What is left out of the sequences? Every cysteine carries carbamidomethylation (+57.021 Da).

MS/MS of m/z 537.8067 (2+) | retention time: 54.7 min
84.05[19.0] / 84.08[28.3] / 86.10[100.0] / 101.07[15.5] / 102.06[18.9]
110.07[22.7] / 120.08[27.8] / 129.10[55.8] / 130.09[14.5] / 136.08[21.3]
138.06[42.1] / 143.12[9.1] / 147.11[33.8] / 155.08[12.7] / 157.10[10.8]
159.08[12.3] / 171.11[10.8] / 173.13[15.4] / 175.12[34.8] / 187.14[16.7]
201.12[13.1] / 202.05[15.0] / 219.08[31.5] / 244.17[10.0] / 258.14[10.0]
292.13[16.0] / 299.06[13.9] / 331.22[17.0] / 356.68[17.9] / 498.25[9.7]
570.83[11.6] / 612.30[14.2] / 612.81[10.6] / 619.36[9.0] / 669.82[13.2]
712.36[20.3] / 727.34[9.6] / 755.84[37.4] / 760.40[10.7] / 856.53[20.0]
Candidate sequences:
1. AM[Oxidation]VQQLLQK (0.90)
Modifications: oxidation on M2
Mass error: +7.9 ppm
Cleavages seen: 2 of 8
Neutral mass: 1073.599 Da
Order taken from the database: A1-M2, V3-Q8
Marked peaks: 86.10 is L/I immonium; 129.10 is y1-H2O; 147.11 is y1; 219.08 is b2; 84.08 is K-NH3 immonium; 856.53 is y7; 84.05 is Q-NH3 immonium; 101.07 is Q immonium; 130.09 is y1-NH3; 155.08 is b2-CH4SO; 258.14 is y2-NH3

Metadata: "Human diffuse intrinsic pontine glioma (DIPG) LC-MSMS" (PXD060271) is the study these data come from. The sample was obtained from Homo sapiens. Recorded for this sample: material: cells; extract: anti-Flag immunoprecipitation. Protein digestion was performed with trypsin. Instrument = Q Exactive HF; fragmentation = HCD.